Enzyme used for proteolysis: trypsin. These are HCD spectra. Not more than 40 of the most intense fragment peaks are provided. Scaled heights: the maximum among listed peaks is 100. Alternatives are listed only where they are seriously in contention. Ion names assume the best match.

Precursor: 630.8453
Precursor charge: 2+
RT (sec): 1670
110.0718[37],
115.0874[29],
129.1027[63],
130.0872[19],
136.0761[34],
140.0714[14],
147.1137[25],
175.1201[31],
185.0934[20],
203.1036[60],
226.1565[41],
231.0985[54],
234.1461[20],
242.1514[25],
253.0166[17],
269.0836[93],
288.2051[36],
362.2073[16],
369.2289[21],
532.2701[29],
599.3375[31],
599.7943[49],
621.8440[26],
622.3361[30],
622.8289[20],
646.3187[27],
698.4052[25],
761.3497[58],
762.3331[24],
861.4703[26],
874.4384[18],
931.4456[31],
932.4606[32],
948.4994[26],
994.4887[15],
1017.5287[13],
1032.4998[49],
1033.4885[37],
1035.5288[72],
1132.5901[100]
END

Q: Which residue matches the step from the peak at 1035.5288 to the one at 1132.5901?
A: The step is 97.0613; proline (P) has residue mass 97.0528 and matches it.

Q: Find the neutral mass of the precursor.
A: 1259.676 Da, where the mass equals 2 times (m/z − 1.00728).

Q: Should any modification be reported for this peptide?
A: None to report.

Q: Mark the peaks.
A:
y10: 1132.5901
y9: 1035.5288
b2: 226.1565
imm Y: 136.0761
y5: 599.3375
prec-NH3++: 622.3361
y7: 861.4703
prec-H2O++: 621.8440
y8: 948.4994
y6: 698.4052
y3: 369.2289
y9-H2O: 1017.5287

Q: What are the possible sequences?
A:
1. KPSSYVMVPRP (prob. 99%)

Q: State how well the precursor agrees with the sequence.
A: The calculated m/z comes out at 630.8421, for an error of +5.1 ppm.

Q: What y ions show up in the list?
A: y3, y5, y6, y7, y8, y9 and y10.

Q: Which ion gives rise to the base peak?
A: m/z 1132.5901 is y10: the last 10 residues (PSSYVMVPRP), charge 1+.